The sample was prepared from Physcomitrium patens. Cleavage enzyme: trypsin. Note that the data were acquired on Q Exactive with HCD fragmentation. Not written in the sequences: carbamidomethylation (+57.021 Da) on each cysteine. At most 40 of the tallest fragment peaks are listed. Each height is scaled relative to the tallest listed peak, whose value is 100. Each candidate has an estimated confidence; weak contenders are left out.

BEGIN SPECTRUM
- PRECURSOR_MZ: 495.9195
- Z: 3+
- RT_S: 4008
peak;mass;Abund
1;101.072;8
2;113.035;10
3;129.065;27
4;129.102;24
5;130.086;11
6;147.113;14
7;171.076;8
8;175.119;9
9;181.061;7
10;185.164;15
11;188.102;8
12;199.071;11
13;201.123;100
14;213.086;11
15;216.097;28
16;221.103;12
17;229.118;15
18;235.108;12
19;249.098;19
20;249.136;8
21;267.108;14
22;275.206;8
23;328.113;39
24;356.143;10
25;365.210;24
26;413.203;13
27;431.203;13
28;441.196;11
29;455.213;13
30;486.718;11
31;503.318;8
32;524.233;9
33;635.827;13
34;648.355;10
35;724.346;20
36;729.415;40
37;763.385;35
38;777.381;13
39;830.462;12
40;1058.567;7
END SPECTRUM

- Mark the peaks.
  y6+ 729.415
internal PDD 328.113
b2+ 216.097
y6++ 365.210
y1-H2O+ 129.102
y1+ 147.113
y11++ 635.827
internal PEEV 455.213
y7+ 830.462
internal PDDL 441.196
b2-NH3+ 199.071
y1-NH3+ 130.086
internal PEE 356.143
y2+ 275.206
a2+ 188.102
y4+ 503.318
y9+ 1058.567

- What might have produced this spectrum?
  1. TNPDDLTPEEVKK (confident)

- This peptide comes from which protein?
  Formate--tetrahydrofolate ligase (LOC112292359, A9TG75), residues 203 to 215.

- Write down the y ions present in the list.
  y1, y2, y4, y6, y7, y9 and y11.

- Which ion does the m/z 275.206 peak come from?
  m/z 275.206 corresponds to y2+, i.e. the last 2 residues (KK), charge 1+.